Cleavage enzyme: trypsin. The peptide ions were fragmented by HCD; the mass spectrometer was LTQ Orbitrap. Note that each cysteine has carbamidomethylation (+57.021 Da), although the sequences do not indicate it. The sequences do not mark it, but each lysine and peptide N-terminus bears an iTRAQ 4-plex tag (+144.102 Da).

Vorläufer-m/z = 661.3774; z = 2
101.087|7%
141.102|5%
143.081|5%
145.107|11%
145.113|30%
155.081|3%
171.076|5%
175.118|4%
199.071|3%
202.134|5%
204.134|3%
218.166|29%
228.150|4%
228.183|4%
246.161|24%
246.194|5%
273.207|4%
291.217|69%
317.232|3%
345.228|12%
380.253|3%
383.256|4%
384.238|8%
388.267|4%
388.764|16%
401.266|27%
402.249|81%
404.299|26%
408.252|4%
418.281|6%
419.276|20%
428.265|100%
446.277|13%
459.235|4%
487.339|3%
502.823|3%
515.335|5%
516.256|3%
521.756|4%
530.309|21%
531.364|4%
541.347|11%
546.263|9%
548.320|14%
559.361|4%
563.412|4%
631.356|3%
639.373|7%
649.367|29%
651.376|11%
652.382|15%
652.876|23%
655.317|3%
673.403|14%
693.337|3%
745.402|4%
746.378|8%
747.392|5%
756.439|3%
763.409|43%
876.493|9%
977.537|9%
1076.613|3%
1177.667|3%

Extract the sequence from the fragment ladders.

Neutral precursor mass: 1320.740 Da, from m/z 661.3774 at charge 2+.

We read the y series from the C-terminus, starting from water plus a proton (19.018):
y1 291.217: +272.199 = K(+144.10)
y2 419.276: +128.059 = Q
y3 548.320: +129.044 = E
y4 649.367: +101.047 = T
y5 763.409: +114.042 = N
y6 876.493: +113.084 = L/I
y7 977.537: +101.044 = T
y8 1076.613: +99.076 = V
Subtract the last y ion from the whole peptide (MH+): 245.13 = T with the terminal +144.10

Take a proton (1.007) as the start and read the b series from the N-terminus:
b1 246.161: +245.154 = T with the terminal +144.10
b2 345.228: +99.067 = V
b3 446.277: +101.049 = T
b4 559.361: +113.084 = L/I
b5 673.403: +114.042 = N

Calculated mass 1320.749 Da; matched peptide TVTINTEQK. These steps cannot tell L from I.

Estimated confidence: 99%
Peak annotations:
  218.166 a1
  246.161 b1
  273.207 y1-H2O
  291.217 y1
  317.232 a2
  345.228 b2
  401.266 y2-H2O
  402.249 y2-NH3
  418.281 a3
  419.276 y2
  428.265 b3-H2O
  446.277 b3
  530.309 y3-H2O
  531.364 a4
  541.347 b4-H2O
  548.320 y3
  559.361 b4
  631.356 y4-H2O
  649.367 y4
  652.382 p-H2O++
  652.876 p-NH3++
  673.403 b5
  745.402 y5-H2O
  746.378 y5-NH3
  756.439 b6-H2O
  763.409 y5
  876.493 y6
  977.537 y7
  1076.613 y8